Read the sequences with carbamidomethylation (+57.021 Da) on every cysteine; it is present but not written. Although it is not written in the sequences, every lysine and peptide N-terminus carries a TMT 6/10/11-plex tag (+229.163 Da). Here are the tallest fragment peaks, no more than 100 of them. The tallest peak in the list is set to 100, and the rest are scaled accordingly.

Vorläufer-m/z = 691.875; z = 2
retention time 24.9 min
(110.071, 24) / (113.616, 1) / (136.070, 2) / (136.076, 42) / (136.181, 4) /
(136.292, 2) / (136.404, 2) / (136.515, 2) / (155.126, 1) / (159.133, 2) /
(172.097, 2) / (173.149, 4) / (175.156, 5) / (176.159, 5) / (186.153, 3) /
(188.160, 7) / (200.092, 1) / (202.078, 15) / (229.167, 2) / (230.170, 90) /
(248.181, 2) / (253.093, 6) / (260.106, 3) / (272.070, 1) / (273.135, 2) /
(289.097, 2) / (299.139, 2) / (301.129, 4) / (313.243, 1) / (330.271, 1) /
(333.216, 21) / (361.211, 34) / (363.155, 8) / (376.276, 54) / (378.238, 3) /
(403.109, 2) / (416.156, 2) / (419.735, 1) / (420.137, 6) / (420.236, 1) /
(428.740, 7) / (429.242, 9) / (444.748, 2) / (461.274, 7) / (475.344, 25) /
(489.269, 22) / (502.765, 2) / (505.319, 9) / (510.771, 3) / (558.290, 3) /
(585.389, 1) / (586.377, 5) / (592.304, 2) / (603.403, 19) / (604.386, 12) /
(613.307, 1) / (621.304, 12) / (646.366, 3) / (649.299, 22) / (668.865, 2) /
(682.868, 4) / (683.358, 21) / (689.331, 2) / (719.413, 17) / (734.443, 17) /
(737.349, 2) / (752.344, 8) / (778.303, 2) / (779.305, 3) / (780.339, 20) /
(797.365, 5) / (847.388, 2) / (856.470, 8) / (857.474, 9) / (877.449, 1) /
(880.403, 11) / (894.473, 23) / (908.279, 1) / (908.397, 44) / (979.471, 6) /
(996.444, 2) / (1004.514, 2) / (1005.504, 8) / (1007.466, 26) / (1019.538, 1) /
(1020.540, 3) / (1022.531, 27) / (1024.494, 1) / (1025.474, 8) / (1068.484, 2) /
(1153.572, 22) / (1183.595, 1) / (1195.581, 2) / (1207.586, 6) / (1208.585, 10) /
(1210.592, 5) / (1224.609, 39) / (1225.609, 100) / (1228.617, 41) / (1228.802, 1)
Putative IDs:
- MQCMQVK (99%)
PTMs: only the fixed ones; Chemical formula: C52[13C]8H105N13[15N]2O15S3; Theoretical neutral mass: 1381.7286 Da; Explained intensity: 51%; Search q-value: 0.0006; Stretches of unproven order: none
Fragment matches: tag ion at 230.170; a1 at 333.216; b1 at 361.211; y1 at 376.276; internal QCM at 420.137; a2 at 461.274; y2 at 475.344; b2 at 489.269; y3-H2O at 585.389; y3-NH3 at 586.377; y3 at 603.403; a3 at 621.304; b3 at 649.299; prec-H2O++ at 682.868; prec-NH3++ at 683.358; y4 at 734.443; a4 at 752.344; b4 at 780.339; y5-NH3 at 877.449; a5 at 880.403; y5 at 894.473; b5 at 908.397; a6 at 979.471; y6-NH3 at 1005.504; b6 at 1007.466; y6 at 1022.531

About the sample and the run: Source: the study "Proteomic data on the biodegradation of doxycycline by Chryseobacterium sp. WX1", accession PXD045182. The sample comes from Chryseobacterium sp. P567. Experimental condition: strain: WX1; material: cells; time: 24 h; medium: doxycycline degradation medium. Enzyme: trypsin. Mass spectrometer: Orbitrap Exploris 480. Fragmentation method: HCD.